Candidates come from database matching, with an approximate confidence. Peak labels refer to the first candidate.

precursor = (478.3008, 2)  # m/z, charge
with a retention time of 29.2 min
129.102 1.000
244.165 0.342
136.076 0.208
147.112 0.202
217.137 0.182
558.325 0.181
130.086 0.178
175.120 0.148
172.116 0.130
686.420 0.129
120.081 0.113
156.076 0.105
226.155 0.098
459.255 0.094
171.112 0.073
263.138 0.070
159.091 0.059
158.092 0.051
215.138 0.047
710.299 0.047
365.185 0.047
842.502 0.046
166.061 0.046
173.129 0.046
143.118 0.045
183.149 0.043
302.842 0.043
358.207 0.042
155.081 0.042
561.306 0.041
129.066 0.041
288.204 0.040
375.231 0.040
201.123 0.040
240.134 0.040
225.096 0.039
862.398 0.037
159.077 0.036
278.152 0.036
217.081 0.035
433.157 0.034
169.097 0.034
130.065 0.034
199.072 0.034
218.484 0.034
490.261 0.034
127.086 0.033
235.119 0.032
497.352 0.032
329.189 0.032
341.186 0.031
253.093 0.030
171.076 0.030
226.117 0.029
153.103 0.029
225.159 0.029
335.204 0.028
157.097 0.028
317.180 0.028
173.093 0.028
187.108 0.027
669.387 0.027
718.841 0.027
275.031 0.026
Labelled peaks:
mz,ion
147.112,y1 +K
244.165,y2 +P
358.207,y3 +N
459.255,y4 +T
558.325,y5 +V
686.420,y6 +K
842.502,y8 +GV
171.112,b2 +LG
129.102,y1-H2O
130.086,y1-NH3
226.155,y2-H2O
669.387,y6-NH3
153.103,b2-H2O
143.118,a2
Proposed sequence: LGVKVTNPK, probability 0.99
Precursor mass error: +0.9 ppm; Matched intensity: 50%; Residues whose order the peaks leave open: none

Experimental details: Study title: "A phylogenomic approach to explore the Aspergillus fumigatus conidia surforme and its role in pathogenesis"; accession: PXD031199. Experimental condition: material: conidial surface peptides (trypsin shaving); medium: potato dextrose agar. The enzyme used for digestion was trypsin. Instrument | Q Exactive HF.